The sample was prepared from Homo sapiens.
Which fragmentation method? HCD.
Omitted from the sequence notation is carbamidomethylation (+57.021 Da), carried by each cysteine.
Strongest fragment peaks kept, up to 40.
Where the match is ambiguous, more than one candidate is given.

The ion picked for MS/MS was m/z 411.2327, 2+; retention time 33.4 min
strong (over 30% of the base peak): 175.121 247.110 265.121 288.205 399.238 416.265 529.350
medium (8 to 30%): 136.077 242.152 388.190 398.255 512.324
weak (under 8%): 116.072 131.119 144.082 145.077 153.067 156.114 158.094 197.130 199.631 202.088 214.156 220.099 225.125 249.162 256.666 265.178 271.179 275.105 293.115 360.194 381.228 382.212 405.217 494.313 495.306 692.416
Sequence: EYLQIR (likely); or EYLQLR (long shot)
Mass alone cannot separate the I and L versions.
Precursor neutral mass: 820.451 Da
Interpreted peaks for the first candidate: imm(Y) 136.077, y1-NH3 158.094, y1 175.121, internal-LQ-CO 214.156, internal-LQ 242.152, y4-NH3²⁺ 256.666, a2 265.121, y4²⁺ 265.178, y2-NH3 271.179, b2-H2O 275.105, y2 288.205, b2 293.115, b3-H2O 388.190, y3-H2O 398.255, y3-NH3 399.238, internal-YLQ 405.217, y3 416.265, y4-NH3 512.324, y4 529.350, y5 692.416